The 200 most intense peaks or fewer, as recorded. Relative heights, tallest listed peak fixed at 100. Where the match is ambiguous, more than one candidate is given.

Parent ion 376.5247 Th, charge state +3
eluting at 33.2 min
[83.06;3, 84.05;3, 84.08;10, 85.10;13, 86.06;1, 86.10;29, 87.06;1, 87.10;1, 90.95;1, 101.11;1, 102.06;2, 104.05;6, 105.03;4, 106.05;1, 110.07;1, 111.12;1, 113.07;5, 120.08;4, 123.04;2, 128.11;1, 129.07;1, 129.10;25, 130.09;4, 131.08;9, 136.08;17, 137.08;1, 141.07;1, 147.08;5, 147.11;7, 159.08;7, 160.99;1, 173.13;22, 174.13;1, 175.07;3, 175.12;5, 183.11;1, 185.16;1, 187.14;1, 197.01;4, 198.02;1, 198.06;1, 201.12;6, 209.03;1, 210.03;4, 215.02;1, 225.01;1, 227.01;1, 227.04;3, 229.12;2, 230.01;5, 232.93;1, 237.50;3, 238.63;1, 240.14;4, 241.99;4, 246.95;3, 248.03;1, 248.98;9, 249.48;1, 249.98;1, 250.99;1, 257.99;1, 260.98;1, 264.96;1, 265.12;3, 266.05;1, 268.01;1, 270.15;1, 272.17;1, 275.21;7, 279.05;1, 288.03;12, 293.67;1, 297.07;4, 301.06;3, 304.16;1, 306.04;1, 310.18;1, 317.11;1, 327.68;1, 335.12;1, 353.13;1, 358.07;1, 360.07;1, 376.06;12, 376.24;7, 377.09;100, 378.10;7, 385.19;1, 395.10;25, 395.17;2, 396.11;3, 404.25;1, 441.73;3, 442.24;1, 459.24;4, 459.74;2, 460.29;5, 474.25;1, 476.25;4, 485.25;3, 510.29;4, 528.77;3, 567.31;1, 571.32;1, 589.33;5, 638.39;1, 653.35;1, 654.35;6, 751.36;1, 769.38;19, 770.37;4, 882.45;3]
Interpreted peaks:
y1+ +K 147.11
y2+ +K 275.21
y3+ +E 404.25
y4+ +Y 567.31
y5+ +S 654.35
y5++ 327.68
y6+ +D 769.38
y6++ 385.19
y7+ +I 882.45
y7++ 441.73
y8++ +S 485.25
y9++ +S 528.77
b2+ +AS 159.08
y1-H2O+ 129.10
y1-NH3+ 130.09
y6-H2O+ 751.36
y8-H2O++ 476.25
b2-H2O+ 141.07
a2+ 131.08
immonium E-H2O 84.05
immonium K-NH3 84.08
immonium L/I 86.10
immonium K 101.11
immonium E 102.06
immonium Y 136.08
immonium L/I isotope 87.10
immonium Y isotope 137.08
y7++ isotope 442.24
y6+ isotope 770.37
Interpretation: ASSIDSYEKK
Posterior probability: 99%
Calculated monoisotopic mass: 1126.5506 Da; Error: +1.5 ppm; Share of listed intensity explained: 32%; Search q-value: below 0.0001; Observed mass: 1126.552 Da; Order not fixed by the main ion series: none

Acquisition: Protease for the digest: trypsin. The data come from Q Exactive.